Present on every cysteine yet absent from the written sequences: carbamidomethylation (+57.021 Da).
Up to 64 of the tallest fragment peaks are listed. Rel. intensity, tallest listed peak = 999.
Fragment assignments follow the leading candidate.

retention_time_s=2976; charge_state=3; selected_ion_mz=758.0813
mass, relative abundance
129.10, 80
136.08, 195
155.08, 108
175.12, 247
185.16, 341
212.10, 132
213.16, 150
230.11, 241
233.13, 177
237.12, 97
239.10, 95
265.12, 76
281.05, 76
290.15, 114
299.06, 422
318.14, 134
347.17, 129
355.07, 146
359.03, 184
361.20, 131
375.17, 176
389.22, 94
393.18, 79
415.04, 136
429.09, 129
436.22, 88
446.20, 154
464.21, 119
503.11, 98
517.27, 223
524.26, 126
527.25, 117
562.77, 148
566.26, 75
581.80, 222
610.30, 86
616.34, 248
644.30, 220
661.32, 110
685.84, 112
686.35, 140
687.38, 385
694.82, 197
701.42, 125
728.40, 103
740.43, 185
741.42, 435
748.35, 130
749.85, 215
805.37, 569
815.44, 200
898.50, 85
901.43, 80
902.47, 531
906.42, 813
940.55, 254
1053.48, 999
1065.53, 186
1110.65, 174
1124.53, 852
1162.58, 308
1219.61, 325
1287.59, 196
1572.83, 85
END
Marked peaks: 136.08 imm. Y, 175.12 y1, 185.16 a2, 213.16 b2, 290.15 y2, 318.14 int(GPY), 389.22 y3, 517.27 y4, 524.26 y9-H2O^2, 581.80 y10^2, 616.34 y5, 687.38 y6, 701.42 b7, 815.44 y7, 902.47 y8, 940.55 b10, 1065.53 y9, 1110.65 b12, 1162.58 y10, 1219.61 y11
Candidate peptides:
#1 VISTTKAPAAIGPYSQAVQVDR (confidence 99%)
Modifications: none
Molecular formula: C100H166N28O32
Calculated mass: 2271.2223 Da
Error: -0.1 ppm
Bond coverage: 14 of 21
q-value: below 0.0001
Protein: 2-iminobutanoate/2-iminopropanoate deaminase (Rida, P52760)
Location: 8-29
Observed mass: 2271.222 Da
Order taken from the database: V1-I2, S3-A7, P8-A10
Probable second peptide in the scan: GATYAFTGSHYWR [z=2] - 230.11 b3, 361.20 y2, 393.18 b4, 464.21 b5, 661.32 y4, 748.35 y5, 805.37 y6, 906.42 y7, 1124.53 y9, 1287.59 y10

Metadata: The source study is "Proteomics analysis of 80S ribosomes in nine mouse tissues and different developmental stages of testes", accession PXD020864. The biological source of the sample is Mus musculus. Recorded for this sample: material: kidney; time: adult; extract: 80S ribosome (monosome) proteins. Digested with trypsin. Instrument: Orbitrap Fusion Lumos, HCD.